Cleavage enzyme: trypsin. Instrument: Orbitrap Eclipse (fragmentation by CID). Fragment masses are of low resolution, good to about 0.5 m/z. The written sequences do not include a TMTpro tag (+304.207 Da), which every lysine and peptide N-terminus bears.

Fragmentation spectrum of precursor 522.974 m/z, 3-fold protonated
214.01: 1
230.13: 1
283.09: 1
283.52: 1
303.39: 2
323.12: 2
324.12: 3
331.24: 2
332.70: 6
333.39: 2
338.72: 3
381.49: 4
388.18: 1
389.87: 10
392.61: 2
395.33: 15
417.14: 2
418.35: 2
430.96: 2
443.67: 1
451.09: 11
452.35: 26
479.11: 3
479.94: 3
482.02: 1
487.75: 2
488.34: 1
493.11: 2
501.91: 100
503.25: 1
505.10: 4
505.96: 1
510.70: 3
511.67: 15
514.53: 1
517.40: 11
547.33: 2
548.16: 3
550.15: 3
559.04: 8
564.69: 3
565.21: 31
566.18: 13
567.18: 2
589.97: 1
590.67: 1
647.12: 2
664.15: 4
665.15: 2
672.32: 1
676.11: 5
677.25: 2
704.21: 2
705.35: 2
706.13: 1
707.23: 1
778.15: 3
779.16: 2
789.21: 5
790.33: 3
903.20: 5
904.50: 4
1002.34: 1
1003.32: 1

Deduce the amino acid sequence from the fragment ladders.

The precursor is at m/z 522.974, its charge is 3+, and its neutral mass is 1565.900 Da.

Stepping through the y ions from the C-terminus, beginning from water plus a proton (19.018):
y1 451.09: +432.07 = K(+304.21)
y2 565.21: +114.12 = N
y3 664.15: +98.94 = V
y4 778.15: +114.00 = N
Mass difference, last y ion to MH+: 788.76 = a gap (residues unknown)

b ladder, read from the N-terminal end, beginning with a proton (1.007):
b 676.11: +675.10 = a gap (residues unknown)
b 789.21: +113.10 = L/I
b 903.20: +113.99 = N
Step from the last b ion to MH+ less water: 645.70 = a gap (residues unknown)

Sequence with mass gaps: [675.10]LNVNK. I and L are not distinguished.

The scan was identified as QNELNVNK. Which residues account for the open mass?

675.10 Da is [TMTpro]-QNE, whose residues add up to 675.351.
Total: 1565.902 Da calculated, 1565.900 Da from the precursor.

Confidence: near certain, 99%
Annotation: {"b6(2+)": 501.91, "y2": 565.21, "b5(2+)": 452.35, "b4(2+)": 395.33, "y2 iso1": 566.18, "y1": 451.09, "y4(2+)": 389.87, "y3(2+)": 332.70, "b4": 789.21, "b5": 903.20, "b3": 676.11, "y3": 664.15, "b4 iso1": 790.33, "y2-17": 548.16, "y6(2+)": 510.70, "y4": 778.15, "b3 iso1": 677.25, "y3 iso1": 665.15}